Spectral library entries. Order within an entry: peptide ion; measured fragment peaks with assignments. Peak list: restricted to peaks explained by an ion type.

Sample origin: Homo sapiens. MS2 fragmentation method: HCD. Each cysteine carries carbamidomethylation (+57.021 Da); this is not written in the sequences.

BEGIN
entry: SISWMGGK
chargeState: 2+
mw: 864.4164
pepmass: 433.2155
|M/Z|rel_int|Annotation|
|:-:|:-:|:-:|
|129.102|9|y1-H2O+|
|130.086|5|y1-NH3+|
|147.113|11|y1+|
|159.091|2|immonium W|
|173.128|100|a2+|
|183.113|2|b2-H2O+|
|201.123|15|b2+|
|204.134|6|y2+|
|246.122|8|internal SW-CO|
|261.156|23|y3+|
|274.118|15|internal SW|
|392.196|26|y4+|
|578.273|9|y5+|
|665.306|68|y6+|
END
How sure: secure, 99%

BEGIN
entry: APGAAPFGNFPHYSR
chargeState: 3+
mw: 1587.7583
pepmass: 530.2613
|M/Z|rel_int|Annotation|
|:-:|:-:|:-:|
|110.071|5|immonium H|
|120.081|26|immonium F|
|127.087|2|internal PG-CO|
|129.066|2|internal GA|
|136.076|2|immonium Y|
|141.102|23|a2+|
|155.082|20|internal PG|
|169.097|15|b2+|
|175.119|6|y1+|
|200.103|2|internal GAA|
|217.134|22|internal PF-CO|
|226.119|44|b3+|
|235.119|5|internal PH|
|245.128|10|internal PF|
|262.151|8|y2+|
|269.160|22|a4+|
|281.639|5|y4++|
|297.156|42|b4+|
|302.149|6|internal PFG|
|319.139|2|internal FGN|
|330.165|10|y5++|
|340.198|11|a5+|
|368.191|11|b5+|
|394.207|2|internal PGAAP|
|403.701|3|y6++|
|416.193|11|internal PFGN|
|425.214|16|y3+|
|460.722|2|y7++|
|489.230|6|y8++|
|506.581|32|y14+++|
|562.273|11|y4+|
|562.766|8|y9++|
|602.774|9|y10-NH3++|
|611.294|100|y10++|
|638.305|5|y11-NH3++|
|646.814|22|y11++|
|659.326|70|y5+|
|682.330|3|y12++|
|710.844|12|y13++|
|711.342|12|y13++ M+1|
|783.372|6|b9+|
|806.390|15|y6+|
|920.438|8|y7+|
|960.428|2|y8-NH3+|
|977.457|30|y8+|
|1124.530|18|y9+|
|1221.585|11|y10+|
END
How sure: secure, 99%

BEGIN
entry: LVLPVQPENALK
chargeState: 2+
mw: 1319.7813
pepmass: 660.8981
|M/Z|rel_int|Annotation|
|:-:|:-:|:-:|
|129.102|7|y1-H2O+|
|130.086|3|y1-NH3+|
|147.113|9|y1+|
|169.134|45|internal PV-CO|
|183.149|7|internal LP-CO|
|185.165|86|a2+|
|197.129|24|internal PV|
|211.144|11|internal LP|
|213.160|96|b2+|
|227.103|2|internal PE|
|228.134|3|internal VQ|
|260.197|2|y2+|
|299.172|2|internal NAL|
|308.236|2|b3-H2O+|
|325.187|31|internal PVQ|
|326.242|3|b3+|
|331.234|2|y3+|
|341.144|3|internal PEN|
|391.213|7|y7-H2O++|
|412.182|11|internal PENA|
|428.251|3|y4-NH3+|
|438.271|3|internal LPVQ|
|445.275|8|y4+|
|489.767|3|y9-NH3++|
|498.280|31|y9++|
|525.265|7|internal PENAL|
|554.824|19|y10++|
|654.340|2|y6-NH3+|
|671.373|100|y6+|
|781.418|15|y7-H2O+|
|782.406|48|y7-NH3+|
|799.433|18|y7+|
|898.497|18|y8+|
|995.552|75|y9+|
|1108.637|10|y10+|
END
How sure: secure, 99%

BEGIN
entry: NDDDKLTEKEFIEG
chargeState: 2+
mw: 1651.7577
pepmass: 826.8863
|M/Z|rel_int|Annotation|
|:-:|:-:|:-:|
|120.081|3|immonium F|
|187.072|21|y2-H2O+|
|205.083|10|y2+|
|230.077|19|b2+|
|231.097|6|internal TE|
|233.166|3|internal FI-CO|
|243.134|13|internal IE|
|244.131|3|internal DK|
|261.159|4|internal FI|
|277.119|5|internal EF|
|318.166|16|y3+|
|345.104|4|b3+|
|390.200|3|internal EFI|
|460.132|24|b4+|
|465.233|6|y4+|
|518.297|12|internal KEFI|
|588.229|17|b5+|
|594.279|3|y5+|
|594.774|4|b10++|
|597.326|10|y10++|
|654.839|12|y11++|
|659.306|3|b11-H2O++|
|659.799|10|b11-NH3++|
|668.308|31|b11++|
|683.303|4|b6-H2O+|
|701.313|30|b6+|
|712.354|28|y12++|
|715.844|14|b12-H2O++|
|716.339|18|b12-NH3++|
|722.375|13|y6+|
|724.850|100|b12++|
|769.864|3|y13++|
|780.367|14|b13-H2O++|
|789.372|90|b13++|
|802.358|21|b7+|
|817.884|41|p-H2O++|
|818.377|85|p-NH3++|
|851.412|14|y7+|
|913.394|9|b8-H2O+|
|931.400|26|b8+|
|952.467|24|y8+|
|1059.489|14|b9+|
|1065.555|22|y9+|
|1170.538|8|b10-H2O+|
|1188.543|15|b10+|
|1193.644|4|y10+|
|1448.694|13|b12+|
END
How sure: secure, 99%

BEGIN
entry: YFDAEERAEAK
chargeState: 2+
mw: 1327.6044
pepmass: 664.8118
|M/Z|rel_int|Annotation|
|:-:|:-:|:-:|
|102.056|6|immonium E|
|112.088|2|immonium R-NH3|
|120.081|34|immonium F|
|129.102|27|y1-H2O+|
|130.086|17|y1-NH3+|
|136.076|100|immonium Y|
|147.113|28|y1+|
|173.092|7|internal AE-CO|
|187.071|1|internal DA|
|200.140|5|y2-H2O+|
|201.087|12|internal AE|
|201.123|2|y2-NH3+|
|218.150|50|y2+|
|263.103|4|internal FD|
|272.124|1|internal AEA|
|283.144|97|a2+|
|311.140|21|b2+|
|329.182|3|y3-H2O+|
|418.235|2|y4+|
|426.166|22|b3+|
|452.230|11|y8++|
|469.210|1|a4+|
|486.228|2|internal AEER|
|497.207|2|b4+|
|509.743|13|y9++|
|574.336|8|y5+|
|583.278|29|y10++|
|655.809|9|p-H2O++|
|656.307|10|p-H2O++ M+1|
|685.368|3|y6-H2O+|
|703.373|18|y6+|
|814.403|1|y7-H2O+|
|832.416|17|y7+|
|885.447|1|y8-H2O+|
|903.454|26|y8+|
|911.384|3|b7+|
|982.422|3|b8+|
|1000.464|8|y9-H2O+|
|1001.461|9|y9-NH3+|
|1018.480|76|y9+|
|1083.475|8|a9+|
|1111.469|36|b9+|
|1154.508|4|a10+|
|1165.552|18|y10+|
|1182.505|14|b10+|
END
How sure: secure, 99%